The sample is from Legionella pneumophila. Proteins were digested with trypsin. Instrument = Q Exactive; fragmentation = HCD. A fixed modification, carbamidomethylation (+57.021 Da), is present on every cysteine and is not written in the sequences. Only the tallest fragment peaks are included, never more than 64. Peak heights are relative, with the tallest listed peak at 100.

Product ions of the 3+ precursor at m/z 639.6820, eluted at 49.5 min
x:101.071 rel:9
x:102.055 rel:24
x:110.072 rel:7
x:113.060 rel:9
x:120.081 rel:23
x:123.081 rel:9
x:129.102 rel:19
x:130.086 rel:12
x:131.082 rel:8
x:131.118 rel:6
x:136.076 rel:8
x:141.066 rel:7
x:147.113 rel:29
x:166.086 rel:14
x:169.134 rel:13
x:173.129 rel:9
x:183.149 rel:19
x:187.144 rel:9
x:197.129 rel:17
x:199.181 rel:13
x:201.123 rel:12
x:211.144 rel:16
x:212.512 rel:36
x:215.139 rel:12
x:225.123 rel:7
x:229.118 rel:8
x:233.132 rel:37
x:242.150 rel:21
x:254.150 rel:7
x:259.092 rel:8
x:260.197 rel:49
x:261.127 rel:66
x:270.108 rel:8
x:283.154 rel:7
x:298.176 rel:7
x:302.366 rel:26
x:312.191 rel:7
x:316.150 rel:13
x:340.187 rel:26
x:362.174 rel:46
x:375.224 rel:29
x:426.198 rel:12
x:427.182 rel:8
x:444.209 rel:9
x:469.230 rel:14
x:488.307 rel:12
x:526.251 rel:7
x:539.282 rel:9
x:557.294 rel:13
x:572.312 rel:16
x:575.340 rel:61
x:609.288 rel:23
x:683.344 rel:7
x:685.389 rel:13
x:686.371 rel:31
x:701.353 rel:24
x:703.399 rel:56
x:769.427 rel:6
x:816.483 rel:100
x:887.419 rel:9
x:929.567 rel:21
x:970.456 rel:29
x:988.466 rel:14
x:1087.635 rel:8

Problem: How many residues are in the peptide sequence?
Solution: 17 residues.

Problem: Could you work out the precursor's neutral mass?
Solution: Computed: 1916.024 Da. Method: (m/z − 1.00728) × 3.

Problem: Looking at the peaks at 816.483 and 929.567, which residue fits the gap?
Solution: Spacing 113.084 -> leucine or isoleucine (L/I), residue mass 113.084.

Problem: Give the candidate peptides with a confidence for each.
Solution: M(ox)LTPLEEGTILQSLDLK
Assignment confidence: 0.99

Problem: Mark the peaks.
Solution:
y7+ 816.48
b2+ 261.13
y5+ 575.34
y6+ 703.40
y2+ 260.20
b3+ 362.17
a2+ 233.13
y6-NH3+ 686.37
b9-H2O+ 970.46
y3+ 375.22
y1+ 147.11
int PLE 340.19
b6+ 701.35
E immonium 102.06
int LQ 242.15
y8+ 929.57
y1-H2O+ 129.10
int PL-CO 183.15
b2-CH4SO+ 197.13
int PL 211.14
b5+ 572.31
int PLEE 469.23
b9+ 988.47
int SLD 316.15
y6-H2O+ 685.39
y1-NH3+ 130.09
int SL 201.12
y4+ 488.31
int LT 215.14
int SL-CO 173.13
b8+ 887.42
int LT-CO 187.14
int QSLD 444.21
Q immonium 101.07
y10+ 1087.64
int EE 259.09
int LD 229.12
b3-CH4SO+ 298.18
int PLEEG 526.25
b6-H2O+ 683.34
int LTP 312.19
y14-H2O++ 769.43

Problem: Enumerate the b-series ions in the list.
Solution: b2, b3, b5, b6, b8 and b9.